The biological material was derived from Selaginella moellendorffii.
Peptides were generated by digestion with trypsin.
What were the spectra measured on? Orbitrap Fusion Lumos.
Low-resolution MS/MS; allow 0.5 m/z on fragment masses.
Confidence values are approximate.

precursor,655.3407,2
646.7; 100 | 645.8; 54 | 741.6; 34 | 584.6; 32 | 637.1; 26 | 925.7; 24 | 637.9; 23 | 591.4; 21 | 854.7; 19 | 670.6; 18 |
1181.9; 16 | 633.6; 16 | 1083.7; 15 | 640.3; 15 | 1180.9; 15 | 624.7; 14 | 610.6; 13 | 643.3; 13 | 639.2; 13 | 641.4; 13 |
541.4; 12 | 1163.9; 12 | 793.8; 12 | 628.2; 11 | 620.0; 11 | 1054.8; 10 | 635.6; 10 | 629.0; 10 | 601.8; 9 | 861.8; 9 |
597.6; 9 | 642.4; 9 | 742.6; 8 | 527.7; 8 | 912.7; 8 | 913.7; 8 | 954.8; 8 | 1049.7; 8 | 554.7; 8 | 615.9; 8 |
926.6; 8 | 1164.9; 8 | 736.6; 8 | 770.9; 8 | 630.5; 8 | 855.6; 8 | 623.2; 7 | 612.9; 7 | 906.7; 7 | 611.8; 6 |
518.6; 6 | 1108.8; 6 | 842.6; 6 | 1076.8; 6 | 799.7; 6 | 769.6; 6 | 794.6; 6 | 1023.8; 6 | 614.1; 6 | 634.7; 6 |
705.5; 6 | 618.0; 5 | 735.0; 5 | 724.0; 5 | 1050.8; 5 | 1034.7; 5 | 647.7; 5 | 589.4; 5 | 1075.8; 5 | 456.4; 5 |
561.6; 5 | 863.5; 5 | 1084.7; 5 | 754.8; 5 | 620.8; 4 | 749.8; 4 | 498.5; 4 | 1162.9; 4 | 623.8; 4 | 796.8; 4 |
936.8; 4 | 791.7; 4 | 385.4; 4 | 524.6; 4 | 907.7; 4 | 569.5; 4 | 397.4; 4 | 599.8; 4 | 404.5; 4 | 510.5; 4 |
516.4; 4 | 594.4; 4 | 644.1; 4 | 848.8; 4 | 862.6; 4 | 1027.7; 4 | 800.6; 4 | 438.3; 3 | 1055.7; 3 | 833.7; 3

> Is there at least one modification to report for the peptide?
No modifications to list.

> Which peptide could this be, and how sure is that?
* AALEALAEHQEK - very high

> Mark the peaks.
{"385.4": "b4", "404.5": "y3", "456.4": "b5", "541.4": "y4", "569.5": "b6", "584.6": "y10++", "620.0": "y11++", "646.7": "prec-H2O++", "670.6": "y5", "741.6": "y6", "742.6": "y6 13C", "769.6": "b8", "854.7": "y7", "855.6": "y7 13C", "906.7": "b9", "925.7": "y8", "926.6": "y8 13C", "1034.7": "b10", "1054.8": "y9", "1055.7": "y9 13C", "1163.9": "b11", "1164.9": "b11 13C"}